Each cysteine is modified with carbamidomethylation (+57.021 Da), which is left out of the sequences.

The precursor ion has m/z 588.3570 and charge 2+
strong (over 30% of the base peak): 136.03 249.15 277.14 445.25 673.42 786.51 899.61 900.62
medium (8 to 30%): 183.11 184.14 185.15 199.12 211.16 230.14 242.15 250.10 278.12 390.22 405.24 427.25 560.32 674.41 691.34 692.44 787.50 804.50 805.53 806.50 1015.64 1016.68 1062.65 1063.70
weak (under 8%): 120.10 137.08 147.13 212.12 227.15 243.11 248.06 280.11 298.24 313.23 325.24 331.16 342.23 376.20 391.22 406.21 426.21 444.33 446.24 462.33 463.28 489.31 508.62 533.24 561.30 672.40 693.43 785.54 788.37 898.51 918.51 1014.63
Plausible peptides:
1. LYLILDFLR[Label:13C(6)15N(4)] (confident)
Explained intensity: 68%; Neutral mass: 1174.699 Da; Residues whose order the peaks leave open: none
Annotation:
249.15 a2
899.61 y7
277.14 b2
136.03 Imm-Y
673.42 y5
786.51 y6
900.62 y7 isotope
445.25 y3
787.50 y6 isotope
560.32 y4
390.22 b3
674.41 y5 isotope
185.15 y1
1062.65 y8
1063.70 y8 isotope
427.25 y3-H2O
446.24 y3 isotope
120.10 Imm-F
298.24 y2
561.30 y4 isotope
391.22 b3 isotope

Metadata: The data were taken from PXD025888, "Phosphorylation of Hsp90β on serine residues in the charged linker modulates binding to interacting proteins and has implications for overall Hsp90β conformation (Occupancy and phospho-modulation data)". In terms of species, the sample is from Homo sapiens. Acquisition was done on Orbitrap Fusion. Expect fragment mass errors of up to 0.5 m/z.